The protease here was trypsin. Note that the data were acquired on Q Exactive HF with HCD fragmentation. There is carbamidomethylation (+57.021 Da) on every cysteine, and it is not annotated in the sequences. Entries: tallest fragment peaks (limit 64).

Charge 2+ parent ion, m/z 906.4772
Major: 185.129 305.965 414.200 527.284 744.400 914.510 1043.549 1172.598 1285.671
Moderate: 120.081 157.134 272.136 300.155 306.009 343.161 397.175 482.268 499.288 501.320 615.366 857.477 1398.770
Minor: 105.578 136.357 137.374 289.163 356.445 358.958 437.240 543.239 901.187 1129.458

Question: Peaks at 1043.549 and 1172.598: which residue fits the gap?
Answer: The observed gap, 129.049, agrees with the residue mass of glutamate (E), 129.043.

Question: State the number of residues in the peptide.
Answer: Residue count: 16.

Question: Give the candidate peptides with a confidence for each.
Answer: ALDNILEEGIENVLNR
Posterior probability: 99%

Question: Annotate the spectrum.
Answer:
* 157.134 = a2
* 185.129 = b2
* 272.136 = y2-NH3
* 289.163 = y2
* 300.155 = b3
* 343.161 = internal LDN
* 397.175 = b4-NH3
* 414.200 = b4
* 499.288 = a5
* 501.320 = y4
* 527.284 = b5
* 615.366 = y5
* 744.400 = y6
* 857.477 = y7
* 914.510 = y8
* 1043.549 = y9
* 1172.598 = y10
* 1285.671 = y11
* 1398.770 = y12

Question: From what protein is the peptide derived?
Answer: Aminotransferase, alanine--glyoxylate transaminase (CD630_25320, Q182L9), residues 253 to 268.

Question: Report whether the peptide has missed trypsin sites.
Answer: No.

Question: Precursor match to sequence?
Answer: The deviation from the calculated m/z of 906.4785 is -1.5 ppm.

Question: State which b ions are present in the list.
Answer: b2, b3, b4 and b5.